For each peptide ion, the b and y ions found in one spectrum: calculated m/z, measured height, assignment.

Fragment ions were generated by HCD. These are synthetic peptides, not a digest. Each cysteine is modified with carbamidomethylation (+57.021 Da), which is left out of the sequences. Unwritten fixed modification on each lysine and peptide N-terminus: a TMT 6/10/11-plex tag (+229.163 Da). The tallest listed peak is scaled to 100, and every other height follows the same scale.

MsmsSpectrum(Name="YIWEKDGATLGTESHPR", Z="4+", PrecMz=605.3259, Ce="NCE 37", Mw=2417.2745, mz_values=[175.119, 205.119, 248.635, 272.172, 313.156, 363.680, 392.191, 393.234, 409.231, 496.263, 499.257, 506.318, 533.288, 589.852, 625.305, 647.366, 675.877, 692.397, 711.395, 726.353, 761.919, 783.374, 818.461, 821.440, 846.972, 896.458, 897.496], intensity_values=[47, 5, 9, 49, 3, 3, 12, 25, 18, 51, 3, 47, 5, 45, 33, 52, 66, 24, 86, 27, 67, 100, 14, 14, 17, 24, 13], ann=["y1", "y3++", "y4++", "y2", "y5++", "y6++", "y7++", "b1", "y3", "y4", "y9++", "b2", "y13+++", "b5++", "y5", "b6++", "b7++", "b3", "b8++", "y6", "b9++", "y7", "b10++", "b4", "b11++", "y8", "b12++"])

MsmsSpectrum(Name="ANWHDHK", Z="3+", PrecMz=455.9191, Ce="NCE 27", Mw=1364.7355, mz_values=[257.171, 301.207, 314.684, 369.698, 376.276, 383.214, 415.250, 427.211, 476.254, 495.741, 513.335, 533.275, 601.330, 628.362, 738.388, 765.421, 853.415], intensity_values=[51, 2, 48, 19, 44, 19, 13, 100, 4, 20, 72, 2, 21, 36, 15, 2, 20], ann=["y2++", "b1", "y3++", "b4++", "y1", "y4++", "b2", "b5++", "y5++", "b6++", "y2", "y6++", "b3", "y3", "b4", "y4", "b5"])

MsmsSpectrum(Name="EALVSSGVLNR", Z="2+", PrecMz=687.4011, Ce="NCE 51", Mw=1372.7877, mz_values=[175.119, 289.162, 359.213, 430.250, 543.334, 558.336, 642.402, 645.368, 729.434, 732.400, 816.466, 831.468, 873.488], intensity_values=[60, 8, 88, 100, 94, 4, 31, 3, 17, 3, 8, 2, 9], ann=["y1", "y2", "b1", "b2", "b3", "y5", "b4", "y6", "b5", "y7", "b6", "y8", "b7"])

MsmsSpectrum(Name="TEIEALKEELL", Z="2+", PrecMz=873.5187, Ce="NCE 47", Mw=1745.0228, mz_values=[245.186, 331.218, 460.260, 487.310, 573.345, 622.387, 686.908, 702.387, 751.429, 773.424, 860.529, 886.508, 973.613, 1044.650, 1173.693], intensity_values=[1, 41, 100, 5, 30, 5, 4, 69, 1, 42, 5, 12, 1, 2, 1], ann=["y2", "b1", "b2", "y6++", "b3", "b7++", "b8++", "b4", "b9++", "b5", "y5", "b6", "y6", "y7", "y8"])

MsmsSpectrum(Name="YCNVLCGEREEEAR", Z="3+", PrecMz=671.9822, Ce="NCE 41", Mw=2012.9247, mz_values=[175.119, 246.156, 375.199, 393.234, 395.196, 488.228, 504.241, 553.264, 568.243, 624.786, 633.284, 667.307, 691.331, 731.341, 755.853, 766.376, 789.385, 811.357, 820.374, 879.460, 884.895, 920.414, 1039.490, 1096.512, 1135.480, 1225.554], intensity_values=[71, 100, 16, 27, 8, 5, 15, 37, 4, 4, 19, 98, 5, 5, 2, 43, 3, 8, 9, 14, 12, 5, 3, 2, 1, 3], ann=["y1", "y2", "y3", "b1", "y6++", "y8++", "y4", "b2", "y9++", "y10++", "y5", "b3", "b9++", "y12++", "b10++", "b4", "y6", "y13++", "b11++", "b5", "b12++", "b13++", "b6", "b7", "y9", "b8"])

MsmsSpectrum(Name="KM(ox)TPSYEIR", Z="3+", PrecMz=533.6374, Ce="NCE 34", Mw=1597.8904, mz_values=[175.119, 288.203, 294.218, 367.735, 382.701, 418.259, 510.302, 591.833, 656.355, 712.897, 764.394, 865.441], intensity_values=[27, 100, 8, 3, 1, 9, 5, 5, 30, 3, 11, 1], ann=["y1", "y2", "b1++", "b2++", "y6++", "b3++", "b5++", "b6++", "b7++", "b8++", "y6", "y7"])

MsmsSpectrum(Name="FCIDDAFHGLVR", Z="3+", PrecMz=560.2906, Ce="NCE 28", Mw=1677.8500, mz_values=[175.119, 274.187, 291.180, 364.714, 377.239, 387.271, 400.232, 444.293, 457.746, 515.259, 537.269, 571.801, 581.352, 618.289, 646.800, 650.353, 651.817, 703.342, 728.420, 752.876, 765.380, 799.457, 880.407, 914.484, 951.444, 1029.511, 1098.513], intensity_values=[14, 4, 93, 31, 4, 8, 56, 100, 57, 6, 28, 3, 87, 23, 12, 15, 4, 8, 31, 13, 32, 7, 57, 7, 49, 7, 45], ann=["y1", "y2", "y5++", "y6++", "b1", "y3", "y7++", "y4", "y8++", "y9++", "b2", "y10++", "y5", "b8++", "b9++", "b3", "y11++", "b10++", "y6", "b11++", "b4", "y7", "b5", "y8", "b6", "y9", "b7"])

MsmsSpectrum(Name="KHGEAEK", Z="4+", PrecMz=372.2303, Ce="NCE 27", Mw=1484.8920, mz_values=[242.167, 261.174, 294.218, 304.189, 327.868, 362.747, 370.882, 376.276, 391.258, 455.779, 491.298, 505.318, 576.355], intensity_values=[55, 24, 22, 47, 21, 42, 4, 100, 63, 84, 26, 54, 32], ann=["b2+++", "b3+++", "b1++", "b4+++", "b5+++", "b2++", "b6+++", "y1", "b3++", "b4++", "b5++", "y2", "y3"])